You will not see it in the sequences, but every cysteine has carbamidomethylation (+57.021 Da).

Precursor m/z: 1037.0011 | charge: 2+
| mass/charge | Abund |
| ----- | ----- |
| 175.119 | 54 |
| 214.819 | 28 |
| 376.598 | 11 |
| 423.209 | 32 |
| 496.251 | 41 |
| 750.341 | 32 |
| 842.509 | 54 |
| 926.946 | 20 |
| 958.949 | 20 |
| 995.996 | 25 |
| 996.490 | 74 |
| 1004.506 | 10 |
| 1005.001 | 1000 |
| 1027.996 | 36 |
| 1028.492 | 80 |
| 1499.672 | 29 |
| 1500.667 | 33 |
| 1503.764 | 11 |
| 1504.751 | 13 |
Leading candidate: RHEM(ox)PPHIYAISESAYR
Confidence: high
Elemental formula: C91H137N27O27S; Precursor error: -1.0 ppm; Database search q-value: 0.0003; Protein: Myosin-10 (Myh10, Q61879); Neutral mass: 2071.988 Da
What each peak is: 175.12 [y1] | 423.21 [b3] | 496.25 [y4] | 926.95 [y16-CH4SO(2+)] | 958.95 [y16(2+)] | 996.49 [b8-H2O] | 1005.00 [parent-CH4SO(2+)] | 1028.00 [parent-H2O(2+)] | 1028.49 [parent-NH3(2+)] | 1503.76 [y13]

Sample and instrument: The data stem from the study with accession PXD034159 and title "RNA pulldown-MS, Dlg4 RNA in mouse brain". The sample was taken from Mus musculus. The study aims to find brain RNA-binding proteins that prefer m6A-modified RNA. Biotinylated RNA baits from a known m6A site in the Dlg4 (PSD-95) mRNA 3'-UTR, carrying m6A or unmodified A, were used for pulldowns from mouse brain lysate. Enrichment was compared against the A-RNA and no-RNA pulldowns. Sample details: material: brain lysate; extract: RNA pulldown eluate (biotin elution). The digest was prepared with trypsin. Spectrometer: Q Exactive HF.